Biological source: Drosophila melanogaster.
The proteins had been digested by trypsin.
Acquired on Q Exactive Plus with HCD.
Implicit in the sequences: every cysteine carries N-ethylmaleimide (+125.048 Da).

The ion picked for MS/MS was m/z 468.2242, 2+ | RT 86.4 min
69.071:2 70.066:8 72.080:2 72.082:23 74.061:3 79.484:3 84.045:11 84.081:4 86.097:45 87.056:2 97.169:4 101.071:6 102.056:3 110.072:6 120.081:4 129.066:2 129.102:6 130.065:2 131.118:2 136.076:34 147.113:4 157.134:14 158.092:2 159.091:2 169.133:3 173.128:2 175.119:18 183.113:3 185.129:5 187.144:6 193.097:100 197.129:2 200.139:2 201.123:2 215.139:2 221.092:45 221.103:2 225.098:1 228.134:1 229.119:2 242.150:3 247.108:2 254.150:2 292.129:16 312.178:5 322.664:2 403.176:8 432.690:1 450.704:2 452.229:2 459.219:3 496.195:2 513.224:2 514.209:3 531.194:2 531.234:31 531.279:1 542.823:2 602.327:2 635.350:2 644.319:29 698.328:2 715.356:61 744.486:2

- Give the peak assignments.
  y1 +R: 175.119
y2 +C: 403.176
y3 +Q: 531.234
y4 +I: 644.319
y4++: 322.664
y5 +A: 715.356
b2 +GY: 221.092
b3 +A: 292.129
y1-NH3: 158.092
y3-H2O: 513.224
y3-NH3: 514.209
y5-NH3: 698.328
a2: 193.097
precursor-H2O++: 459.219
int(AI-CO): 157.134
int(AI): 185.129
int(IQ): 242.150
imm. Q-NH3: 84.045
imm. L/I: 86.097
imm. Q: 101.071
imm. Y: 136.076

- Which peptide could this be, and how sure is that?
  GYAIQCR
Confidence: 0.99

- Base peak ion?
  The signal at m/z 193.097 corresponds to a2, namely the first 2 residues (GY), charge 1+, minus CO.

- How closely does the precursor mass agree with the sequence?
  +0.8 ppm, based on a calculated m/z of 468.2238.

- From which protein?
  Pyruvate carboxylase (Pcb, Q0E9E2), residues 373 to 379.